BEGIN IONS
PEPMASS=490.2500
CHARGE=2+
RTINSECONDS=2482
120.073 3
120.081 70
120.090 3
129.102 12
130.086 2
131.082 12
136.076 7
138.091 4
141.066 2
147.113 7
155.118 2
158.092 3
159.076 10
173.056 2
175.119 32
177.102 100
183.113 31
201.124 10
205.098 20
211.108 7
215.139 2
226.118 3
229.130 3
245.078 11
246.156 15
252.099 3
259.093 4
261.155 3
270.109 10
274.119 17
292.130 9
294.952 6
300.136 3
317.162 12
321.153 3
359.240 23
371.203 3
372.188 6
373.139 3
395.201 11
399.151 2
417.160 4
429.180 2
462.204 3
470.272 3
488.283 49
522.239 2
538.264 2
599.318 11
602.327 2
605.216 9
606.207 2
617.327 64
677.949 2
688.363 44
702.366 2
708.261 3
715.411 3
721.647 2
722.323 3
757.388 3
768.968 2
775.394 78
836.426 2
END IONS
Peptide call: GFSAEQ[Deamidated]IAR
Conf.: probable, 90%
Intensity explained: 73%; From protein: Dolichyl-diphosphooligosaccharide--protein glycosyltransferase subunit MAGT1 (MAGT1, Q9H0U3); Protein positions: 160-168
Peak annotations: {"F immonium": 120.08, "SA-CO internal": 131.08, "SA-H2O internal": 141.07, "y(1)-NH3": 158.09, "SA internal": 159.08, "y(1)": 175.12, "a(2)": 177.10, "b(2)": 205.10, "y(2)-NH3": 229.13, "y(2)": 246.16, "EQ[Deamidated] internal": 259.09, "b(3)-H2O": 274.12, "b(3)": 292.13, "y(3)": 359.24, "SAEQ[Deamidated] internal": 417.16, "y(4)-H2O": 470.27, "y(4)": 488.28, "y(5)-H2O": 599.32, "y(5)": 617.33, "y(6)": 688.36, "y(7)-H2O": 757.39, "y(7)": 775.39}

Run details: The material is from Homo sapiens. The peptides result from digestion with trypsin. Fragmentation method: HCD.